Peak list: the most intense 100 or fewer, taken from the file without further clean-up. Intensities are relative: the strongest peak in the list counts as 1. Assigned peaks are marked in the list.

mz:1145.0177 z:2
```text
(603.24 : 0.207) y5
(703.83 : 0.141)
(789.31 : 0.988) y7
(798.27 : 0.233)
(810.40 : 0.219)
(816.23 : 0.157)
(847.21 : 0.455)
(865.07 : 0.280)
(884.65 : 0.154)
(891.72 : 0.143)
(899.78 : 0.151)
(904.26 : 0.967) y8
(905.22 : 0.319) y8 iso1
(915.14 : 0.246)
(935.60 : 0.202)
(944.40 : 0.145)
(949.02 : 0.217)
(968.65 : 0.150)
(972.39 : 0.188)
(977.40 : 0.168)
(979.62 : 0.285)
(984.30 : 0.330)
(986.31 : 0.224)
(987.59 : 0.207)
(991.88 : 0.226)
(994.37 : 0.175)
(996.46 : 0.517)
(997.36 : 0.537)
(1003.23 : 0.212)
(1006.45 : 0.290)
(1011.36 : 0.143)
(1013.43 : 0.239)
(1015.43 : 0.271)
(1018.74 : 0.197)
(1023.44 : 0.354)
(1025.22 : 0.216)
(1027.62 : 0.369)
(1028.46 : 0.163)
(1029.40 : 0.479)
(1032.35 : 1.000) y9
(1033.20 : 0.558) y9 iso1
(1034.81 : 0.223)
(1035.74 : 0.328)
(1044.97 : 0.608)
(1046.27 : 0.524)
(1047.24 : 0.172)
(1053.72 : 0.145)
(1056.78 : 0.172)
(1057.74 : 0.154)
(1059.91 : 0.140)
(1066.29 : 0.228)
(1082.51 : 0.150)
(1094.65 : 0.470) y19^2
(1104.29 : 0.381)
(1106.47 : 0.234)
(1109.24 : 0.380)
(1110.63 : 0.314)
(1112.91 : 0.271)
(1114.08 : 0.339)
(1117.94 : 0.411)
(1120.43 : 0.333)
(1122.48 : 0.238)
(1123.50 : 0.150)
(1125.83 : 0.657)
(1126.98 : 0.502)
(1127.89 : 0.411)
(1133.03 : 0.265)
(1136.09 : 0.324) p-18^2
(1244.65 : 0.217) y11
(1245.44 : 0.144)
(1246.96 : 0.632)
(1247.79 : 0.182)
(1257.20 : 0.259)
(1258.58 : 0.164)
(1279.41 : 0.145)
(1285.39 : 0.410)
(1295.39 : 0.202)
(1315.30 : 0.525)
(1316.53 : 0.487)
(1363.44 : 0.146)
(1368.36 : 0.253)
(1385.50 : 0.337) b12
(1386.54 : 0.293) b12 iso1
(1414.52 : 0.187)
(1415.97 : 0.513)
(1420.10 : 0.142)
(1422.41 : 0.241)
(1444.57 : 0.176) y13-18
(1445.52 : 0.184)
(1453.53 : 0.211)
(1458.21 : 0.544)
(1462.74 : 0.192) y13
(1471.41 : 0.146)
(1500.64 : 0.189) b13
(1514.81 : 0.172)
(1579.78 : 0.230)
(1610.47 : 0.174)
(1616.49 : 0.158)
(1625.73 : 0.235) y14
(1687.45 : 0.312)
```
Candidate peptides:
  TQDFGDYFAVIQN[+0.9840]GEGLEER: 98%
Modifications: deamidation on N13 | Elemental formula: C100H145N25O37 | Calculated mass: 2288.0233 Da | Error: -1.1 ppm | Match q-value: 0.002

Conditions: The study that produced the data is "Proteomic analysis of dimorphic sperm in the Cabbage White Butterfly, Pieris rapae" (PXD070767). Biological source: Pieris rapae rapae. Sample details: health: wild-caught adult male. enzyme=trypsin. Setup: Orbitrap Fusion Lumos, CID. Fragment masses are of low resolution, good to about 0.5 m/z.